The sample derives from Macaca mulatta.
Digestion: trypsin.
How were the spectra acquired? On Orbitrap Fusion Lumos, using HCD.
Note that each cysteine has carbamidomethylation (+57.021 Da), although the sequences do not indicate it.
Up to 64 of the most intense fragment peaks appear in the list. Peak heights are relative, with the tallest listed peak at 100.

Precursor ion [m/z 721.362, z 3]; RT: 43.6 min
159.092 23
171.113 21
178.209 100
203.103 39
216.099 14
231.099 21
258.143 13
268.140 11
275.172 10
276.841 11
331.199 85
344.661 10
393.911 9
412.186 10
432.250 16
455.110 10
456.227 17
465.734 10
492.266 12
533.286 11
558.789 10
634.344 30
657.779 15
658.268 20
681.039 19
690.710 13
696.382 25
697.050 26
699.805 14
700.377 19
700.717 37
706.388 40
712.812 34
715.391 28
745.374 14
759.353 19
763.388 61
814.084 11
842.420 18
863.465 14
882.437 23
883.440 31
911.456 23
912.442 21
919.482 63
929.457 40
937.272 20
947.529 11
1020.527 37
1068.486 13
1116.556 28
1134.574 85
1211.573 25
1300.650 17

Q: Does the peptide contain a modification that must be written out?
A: No modifications to list.

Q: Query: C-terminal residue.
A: Lysine, written K.

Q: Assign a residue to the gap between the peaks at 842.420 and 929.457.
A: gap=87.037; residue=serine (S); residue mass=87.032

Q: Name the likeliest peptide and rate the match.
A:
- VAWKADGNSVNTGVETTTPSK	very high, 99%

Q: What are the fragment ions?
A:
159.092  imm(W)
171.113  b_2
203.103  int TT
216.099  int NT
231.099  int ET
258.143  y_5-H2O++
331.199  y_3
432.250  y_4
456.227  b_9-H2O++
533.286  y_5
558.789  y_11-H2O++
634.344  y_6
745.374  y_7-H2O
763.388  y_7
842.420  b_8
911.456  b_9-H2O
912.442  b_9-NH3
919.482  y_9
929.457  b_9
1020.527  y_10
1116.556  y_11-H2O
1134.574  y_11
1300.650  b_13

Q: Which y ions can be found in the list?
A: y3, y4, y5, y6, y7, y9, y10 and y11.

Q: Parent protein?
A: Ig-like domain-containing protein (F7GMK4), residues 178 to 198 (not unique: other genes encoding it, 1).